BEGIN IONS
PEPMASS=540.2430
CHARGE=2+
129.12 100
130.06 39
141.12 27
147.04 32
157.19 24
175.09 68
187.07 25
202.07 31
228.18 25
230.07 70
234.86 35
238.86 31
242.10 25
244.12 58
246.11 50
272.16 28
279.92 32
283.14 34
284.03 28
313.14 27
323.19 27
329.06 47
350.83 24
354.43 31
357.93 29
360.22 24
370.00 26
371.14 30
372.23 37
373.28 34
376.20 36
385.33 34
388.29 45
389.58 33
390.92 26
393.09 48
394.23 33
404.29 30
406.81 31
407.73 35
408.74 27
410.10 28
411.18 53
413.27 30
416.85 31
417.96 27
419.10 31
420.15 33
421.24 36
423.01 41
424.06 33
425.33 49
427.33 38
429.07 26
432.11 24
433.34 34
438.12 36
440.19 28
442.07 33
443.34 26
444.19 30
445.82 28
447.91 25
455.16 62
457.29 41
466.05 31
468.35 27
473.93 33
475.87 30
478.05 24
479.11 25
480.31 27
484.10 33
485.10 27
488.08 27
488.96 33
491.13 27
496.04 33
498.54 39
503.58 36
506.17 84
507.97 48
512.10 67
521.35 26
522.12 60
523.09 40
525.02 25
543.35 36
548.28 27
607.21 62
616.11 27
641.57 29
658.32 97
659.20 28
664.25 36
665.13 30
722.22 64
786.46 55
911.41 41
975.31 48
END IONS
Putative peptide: NDQDTLM(ox)AR
Certainty: 99%
Runners-up: n/a
Molecular formula: C41H70N14O18S
Calculated mass: 1078.4713 Da
Mass error: +0.1 ppm
Share of listed intensity explained: 14%
Protein's organism: Rattus norvegicus
Precursor neutral mass: 1078.471 Da
Order taken from the database: N1-D2
Labelled peaks:
m/z 175.09: y1
m/z 246.11: y2
m/z 393.09: y3
m/z 506.17: y4
m/z 607.21: y5
m/z 722.22: y6
m/z 230.07: b2
m/z 357.93: b3
m/z 202.07: a2

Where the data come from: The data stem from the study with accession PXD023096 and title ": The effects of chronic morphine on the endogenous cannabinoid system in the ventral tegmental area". The specimen is from Rattus norvegicus. Recorded for this sample: strain: Sprague Dawley; material: ventral tegmental area tissue; extract: RIPA lysate, SDS-PAGE in-gel trypsin digest. The experiment used Orbitrap Fusion Lumos as its mass spectrometer. Expect fragment mass errors of up to 0.5 m/z.